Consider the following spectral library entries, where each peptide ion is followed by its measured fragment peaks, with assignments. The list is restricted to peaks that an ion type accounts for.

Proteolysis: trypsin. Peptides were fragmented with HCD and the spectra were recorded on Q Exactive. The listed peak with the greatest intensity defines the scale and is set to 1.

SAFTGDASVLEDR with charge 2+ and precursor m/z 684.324
[120.081, 1.00] <F immonium>
[131.081, 0.18] <a2>
[159.076, 0.22] <b2>
[175.118, 0.11] <y1>
[191.117, 0.02] <AF-CO internal>
[219.112, 0.02] <AF internal>
[221.127, 0.18] <FT-CO internal>
[231.112, 0.05] <FT-H2O internal>
[249.122, 0.21] <FT internal>
[274.102, 0.04] <TGD internal>
[288.133, 0.05] <b3-H2O>
[290.144, 0.10] <y2>
[306.143, 0.21] <b3>
[320.160, 0.02] <AFT internal>
[345.138, 0.03] <TGDA internal>
[379.198, 0.01] <a4>
[389.181, 0.04] <b4-H2O>
[407.191, 0.09] <b4>
[419.186, 0.12] <y3>
[421.170, 0.05] <FTGD internal>
[446.201, 0.03] <b5-H2O>
[464.212, 0.03] <b5>
[522.749, 0.02] <y10-H2O++>
[531.755, 0.04] <y10++>
[532.269, 0.22] <y4>
[561.224, 0.04] <b6-H2O>
[579.238, 0.02] <b6>
[596.283, 0.16] <y11-H2O++>
[605.287, 0.05] <y11++>
[631.337, 0.11] <y5>
[631.807, 0.03] <y12-H2O++>
[632.265, 0.02] <b7-H2O>
[675.319, 0.09] <prec-H2O++>
[718.370, 0.29] <y6>
[789.405, 0.29] <y7>
[904.432, 0.20] <y8>
[943.446, 0.02] <y9-H2O>
[961.453, 0.76] <y9>
[1044.493, 0.03] <y10-H2O>
[1062.500, 0.61] <y10>
[1191.558, 0.03] <y11-H2O>
[1209.571, 0.09] <y11>
Confidence: firm

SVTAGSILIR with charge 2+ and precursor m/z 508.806
[72.081, 0.62] <V immonium>
[74.061, 0.13] <T immonium>
[86.097, 1.00] <L/I immonium>
[112.087, 0.04] <R-NH3 immonium>
[145.097, 0.18] <TA-CO internal>
[155.080, 0.05] <TA-H2O internal>
[158.091, 0.06] <y1-NH3>
[159.112, 0.98] <a2>
[173.091, 0.18] <TA internal>
[173.128, 0.07] <VT-CO internal>
[175.118, 0.28] <y1>
[183.112, 0.04] <VT-H2O internal>
[187.107, 0.37] <b2>
[201.123, 0.09] <VT internal>
[230.112, 0.04] <TAG internal>
[270.143, 0.12] <b3-H2O>
[272.157, 0.06] <VTA internal>
[288.156, 0.09] <b3>
[288.200, 0.07] <y2>
[341.181, 0.06] <b4-H2O>
[401.285, 0.04] <y3>
[406.748, 0.04] <y8-H2O++>
[499.795, 0.05] <prec-H2O++>
[514.367, 0.06] <y4>
[601.401, 0.09] <y5>
[658.421, 0.53] <y6>
[729.457, 0.26] <y7>
[830.506, 0.64] <y8>
Confidence: firm

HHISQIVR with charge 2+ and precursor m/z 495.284
[72.081, 0.07] <V immonium>
[84.045, 0.01] <Q-NH3 immonium>
[86.097, 0.05] <L/I immonium>
[101.071, 0.02] <Q immonium>
[110.071, 1.00] <H immonium>
[112.087, 0.01] <R-NH3 immonium>
[158.092, 0.03] <y1-NH3>
[175.118, 0.14] <y1>
[223.154, 0.10] <HI-CO internal>
[247.130, 0.09] <a2>
[251.149, 0.05] <HI internal>
[274.186, 0.01] <y2>
[275.124, 0.35] <b2>
[370.198, 0.08] <b3-H2O>
[388.207, 0.04] <b3>
[426.754, 0.56] <y7++>
[486.276, 0.03] <prec-H2O++>
[515.327, 0.01] <y4>
[602.359, 0.27] <y5>
[715.442, 0.54] <y6>
[852.495, 0.17] <y7>
Confidence: firm

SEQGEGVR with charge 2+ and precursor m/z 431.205
[60.045, 0.26] <a1>
[72.081, 0.47] <V immonium>
[84.045, 0.32] <E-H2O immonium>
[101.071, 0.71] <Q immonium>
[102.055, 0.19] <E immonium>
[112.087, 0.09] <R-NH3 immonium>
[158.092, 0.10] <y1-NH3>
[175.118, 0.92] <y1>
[189.086, 1.00] <a2>
[217.081, 0.66] <b2>
[274.186, 0.09] <y2>
[314.161, 0.42] <y6-H2O++>
[323.168, 0.10] <y6++>
[331.208, 0.38] <y3>
[422.199, 0.09] <prec-H2O++>
[460.247, 0.11] <y4>
[517.271, 0.72] <y5>
[627.315, 0.09] <y6-H2O>
[628.300, 0.26] <y6-NH3>
[645.328, 0.77] <y6>
Confidence: firm